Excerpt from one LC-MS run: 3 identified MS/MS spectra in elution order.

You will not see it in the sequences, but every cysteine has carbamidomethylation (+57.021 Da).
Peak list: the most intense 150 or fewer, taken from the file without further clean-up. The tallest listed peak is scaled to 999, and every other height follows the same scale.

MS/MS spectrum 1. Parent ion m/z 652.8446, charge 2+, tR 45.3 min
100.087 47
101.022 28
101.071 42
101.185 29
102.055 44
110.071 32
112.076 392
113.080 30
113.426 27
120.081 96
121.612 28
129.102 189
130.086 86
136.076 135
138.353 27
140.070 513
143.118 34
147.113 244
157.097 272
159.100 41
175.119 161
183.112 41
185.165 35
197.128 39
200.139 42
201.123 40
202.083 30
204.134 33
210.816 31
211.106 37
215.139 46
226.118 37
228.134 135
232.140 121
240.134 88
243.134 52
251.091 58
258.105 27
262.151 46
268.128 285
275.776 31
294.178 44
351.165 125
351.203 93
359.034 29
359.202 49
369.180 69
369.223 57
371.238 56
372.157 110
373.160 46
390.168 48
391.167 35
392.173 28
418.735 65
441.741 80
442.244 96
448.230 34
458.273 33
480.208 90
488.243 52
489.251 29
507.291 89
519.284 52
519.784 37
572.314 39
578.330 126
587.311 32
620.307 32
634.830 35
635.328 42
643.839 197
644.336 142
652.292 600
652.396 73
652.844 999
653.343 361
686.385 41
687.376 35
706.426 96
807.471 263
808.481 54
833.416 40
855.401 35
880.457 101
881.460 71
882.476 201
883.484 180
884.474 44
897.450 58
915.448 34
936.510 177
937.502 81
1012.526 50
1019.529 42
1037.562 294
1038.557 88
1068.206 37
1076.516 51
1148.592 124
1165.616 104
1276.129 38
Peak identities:
175.119  y1
228.134  b2
488.243  y4
359.202  y3
262.151  y2
102.055  E immonium
200.139  a2
686.385  y6
833.416  y7
211.106  b2-17
915.448  y8-17
587.311  y5
489.251  y4 M+1
Ranking:
#1 LNSGVM(+15.99)VVEPSR at M+1 85%
Modifications: oxidation on M6; Measured neutral mass: 1303.675 Da (M+1 peak)

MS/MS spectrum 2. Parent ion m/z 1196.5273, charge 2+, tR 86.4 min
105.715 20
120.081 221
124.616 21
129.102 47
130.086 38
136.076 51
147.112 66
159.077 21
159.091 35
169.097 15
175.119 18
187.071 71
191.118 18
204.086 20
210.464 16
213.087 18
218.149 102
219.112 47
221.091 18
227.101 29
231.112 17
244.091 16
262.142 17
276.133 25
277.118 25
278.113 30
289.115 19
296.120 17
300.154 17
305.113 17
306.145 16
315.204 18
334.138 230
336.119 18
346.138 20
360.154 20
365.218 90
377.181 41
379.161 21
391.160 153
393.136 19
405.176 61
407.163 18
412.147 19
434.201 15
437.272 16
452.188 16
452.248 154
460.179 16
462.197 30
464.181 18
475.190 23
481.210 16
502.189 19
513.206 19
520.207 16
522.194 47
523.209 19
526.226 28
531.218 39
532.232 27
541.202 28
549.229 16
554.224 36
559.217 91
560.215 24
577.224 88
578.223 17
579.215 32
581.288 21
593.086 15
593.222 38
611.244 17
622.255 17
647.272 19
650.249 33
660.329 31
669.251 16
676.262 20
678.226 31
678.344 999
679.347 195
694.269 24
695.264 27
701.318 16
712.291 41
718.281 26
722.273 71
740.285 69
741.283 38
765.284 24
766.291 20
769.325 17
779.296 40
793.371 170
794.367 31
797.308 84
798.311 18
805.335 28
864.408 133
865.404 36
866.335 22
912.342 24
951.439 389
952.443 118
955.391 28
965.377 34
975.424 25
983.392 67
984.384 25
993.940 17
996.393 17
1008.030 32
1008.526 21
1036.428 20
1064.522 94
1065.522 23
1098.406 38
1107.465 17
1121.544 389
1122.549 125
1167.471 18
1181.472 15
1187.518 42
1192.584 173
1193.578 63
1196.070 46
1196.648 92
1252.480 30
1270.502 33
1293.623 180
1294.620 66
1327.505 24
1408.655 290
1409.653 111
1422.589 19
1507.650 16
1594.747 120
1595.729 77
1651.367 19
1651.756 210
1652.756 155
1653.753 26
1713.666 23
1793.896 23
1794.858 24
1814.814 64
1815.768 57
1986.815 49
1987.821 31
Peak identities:
678.344  y6
1121.544  y11
951.439  y9
1408.655  y14
334.138  b3
120.081  F immonium
1651.756  y16
679.347  y6 M+1
1293.623  y13
1192.584  y12
793.371  y7
1652.756  y16 M+1
452.248  y4
391.160  int(FAGD)
864.408  y8
1122.549  y11 M+1
1594.747  y15
952.443  y9 M+1
1409.653  y14 M+1
218.149  y2
1064.522  y10
559.217  b6-18
365.218  y3
577.224  b6
797.308  b8
722.273  b7-18
187.071  b2
740.285  b7
983.392  b9
147.112  y1
1294.620  y13 M+1
1814.814  y17
1193.578  y12 M+1
405.176  b4
136.076  Y immonium
129.102  y1-18
219.112  int(FA)
522.194  int(DYGW)
1187.518  precursor-17^2+
377.181  a4
712.291  a7
779.296  b8-18
130.086  y1-17
1098.406  b10
741.283  b7 M+1
865.404  y8 M+1
159.091  W immonium
965.377  b9-18
1270.502  b12
660.329  y6-18
794.367  y7 M+1
462.197  b5
1252.480  b12-18
227.101  int(PE)
955.391  a9
1653.753  y16 M+2
276.133  int(FAG)
277.118  int(EF)
1065.522  y10 M+1
159.077  a2
581.288  y5
393.136  int(GDYG)
1422.589  b14-18
336.119  int(GDY)
798.311  b8 M+1
191.118  int(FA-28)
221.091  int(YG)
213.087  int(DP)
578.223  b6 M+1
993.940  y19^2+
460.179  int(GWDT)
306.145  a3
549.229  a6
244.091  int(AGD)
434.201  a5
Ranking:
#1 GEFAGDYGWDTAGLSADPESFAK at M+1 99%
Modifications: none; Measured neutral mass: 2391.040 Da (M+1 peak)

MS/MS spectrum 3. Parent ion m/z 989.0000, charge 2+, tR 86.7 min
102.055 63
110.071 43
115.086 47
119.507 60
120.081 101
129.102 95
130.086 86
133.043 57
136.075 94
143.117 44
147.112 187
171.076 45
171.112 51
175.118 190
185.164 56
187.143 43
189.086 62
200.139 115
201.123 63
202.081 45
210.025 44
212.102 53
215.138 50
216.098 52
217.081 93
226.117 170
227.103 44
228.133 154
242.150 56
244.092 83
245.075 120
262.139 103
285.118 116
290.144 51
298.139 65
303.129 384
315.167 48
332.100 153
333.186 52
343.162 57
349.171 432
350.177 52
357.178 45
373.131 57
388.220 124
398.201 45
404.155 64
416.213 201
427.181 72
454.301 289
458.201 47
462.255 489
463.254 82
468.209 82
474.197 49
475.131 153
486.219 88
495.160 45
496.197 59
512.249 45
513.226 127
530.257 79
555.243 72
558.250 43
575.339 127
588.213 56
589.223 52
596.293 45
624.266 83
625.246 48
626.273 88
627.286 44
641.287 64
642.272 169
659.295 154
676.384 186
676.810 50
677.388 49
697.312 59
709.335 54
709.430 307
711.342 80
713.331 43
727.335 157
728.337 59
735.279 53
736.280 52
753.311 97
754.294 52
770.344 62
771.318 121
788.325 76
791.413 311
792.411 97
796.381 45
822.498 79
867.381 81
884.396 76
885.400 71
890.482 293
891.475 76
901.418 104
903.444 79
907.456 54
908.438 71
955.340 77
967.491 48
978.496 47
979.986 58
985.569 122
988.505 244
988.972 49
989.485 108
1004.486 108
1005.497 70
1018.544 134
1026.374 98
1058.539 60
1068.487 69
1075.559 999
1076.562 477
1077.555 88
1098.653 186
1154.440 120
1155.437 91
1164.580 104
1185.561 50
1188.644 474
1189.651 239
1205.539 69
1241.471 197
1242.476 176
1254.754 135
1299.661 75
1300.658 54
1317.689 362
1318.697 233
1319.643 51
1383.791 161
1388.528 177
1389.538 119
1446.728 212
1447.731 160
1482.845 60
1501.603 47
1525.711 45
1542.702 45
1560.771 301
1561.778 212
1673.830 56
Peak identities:
1075.559  y10
462.255  y4
1076.562  y10 M+1
1188.644  y11
349.171  y3
303.129  b3
1317.689  y12
791.413  y7
1560.771  y14
890.482  y8
1189.651  y11 M+1
1318.697  y12 M+1
1561.778  y14 M+1
1446.728  y13
416.213  b4
147.112  y1
676.384  y6
642.272  b6-17
1447.731  y13 M+1
659.295  b6
228.133  int(NL)
1018.544  y9
513.226  b5-17
575.339  y5
388.220  a4
771.318  b7-17
285.118  b3-18
200.139  int(NL-28)
901.418  b8
262.139  y2
792.411  y7 M+1
129.102  y1-18
217.081  int(DT)
486.219  int(LNEE)
130.086  y1-17
244.092  int(NE)
463.254  y4 M+1
530.257  b5
884.396  b8-17
885.400  b8-17 M+1
1068.487  b10-18
641.287  b6-18
102.055  E immonium
201.123  int(LS)
189.086  b2
1058.539  y10-17
979.986  precursor-17^2+
343.162  int(QVD)
350.177  y3 M+1
216.098  int(NE-28)
171.112  int(LG)
1185.561  b11
215.138  int(TI)
677.388  y6 M+1
315.167  int(SNL)
171.076  b2-18
512.249  b5-18
398.201  b4-18
202.081  int(SN)
357.178  int(LNE)
143.117  int(LG-28)
187.143  int(TI-28)
Ranking:
#1 TSNLNEELGQVDTILSDK at M+1 99%
Modifications: none; Measured neutral mass: 1975.985 Da (M+1 peak)

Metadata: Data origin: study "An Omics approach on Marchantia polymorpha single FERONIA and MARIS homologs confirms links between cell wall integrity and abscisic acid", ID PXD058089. The sample derives from Marchantia polymorpha. The sample: run type: fraction series; material: thallus with rhizoids; pooled conditions: Tak-1, Tak-2, Mpfer-1, Mpmri-1; extract: strong cation exchange fractionation; fraction: SCX fraction 5. Enzyme: trypsin. Acquisition: HCD on Q Exactive Plus.